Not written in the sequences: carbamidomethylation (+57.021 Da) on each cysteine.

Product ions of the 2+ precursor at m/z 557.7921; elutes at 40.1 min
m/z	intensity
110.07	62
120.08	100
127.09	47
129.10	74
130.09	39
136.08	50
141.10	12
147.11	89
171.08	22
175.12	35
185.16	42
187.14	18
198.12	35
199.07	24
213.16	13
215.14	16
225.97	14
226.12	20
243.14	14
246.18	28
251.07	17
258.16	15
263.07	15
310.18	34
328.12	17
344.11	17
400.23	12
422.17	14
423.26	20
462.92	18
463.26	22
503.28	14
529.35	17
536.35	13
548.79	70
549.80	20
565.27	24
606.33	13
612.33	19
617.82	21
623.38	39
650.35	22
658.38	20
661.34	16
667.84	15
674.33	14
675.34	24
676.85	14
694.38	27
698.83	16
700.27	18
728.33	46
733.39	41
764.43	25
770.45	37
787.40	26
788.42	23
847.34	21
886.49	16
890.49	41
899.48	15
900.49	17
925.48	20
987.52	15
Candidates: {"QSEFSLLYK": "99%"}
Chemical formula: C52H79N11O16
Error: -0.9 ppm
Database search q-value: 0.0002
Source protein: Putative collagenase 3-like (LOC118299769, A0A2U9B609)
Species: Scophthalmus maximus
Marked peaks: 120.08 imm(F); 129.10 y1-H2O; 130.09 y1-NH3; 136.08 imm(Y); 147.11 y1; 199.07 b2-NH3; 310.18 y2; 328.12 b3-NH3; 423.26 y3; 536.35 y4; 548.79 parent-H2O^2; 623.38 y5; 770.45 y6; 787.40 b7-H2O; 899.48 y7

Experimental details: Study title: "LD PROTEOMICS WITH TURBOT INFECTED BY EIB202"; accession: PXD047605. Sample from Scophthalmus maximus. Sample conditions: material: liver lipid droplets; time: 48 hours post-injection; treatment: PBS injection (control). Protease for the digest: trypsin. These are HCD spectra acquired on Q Exactive HF.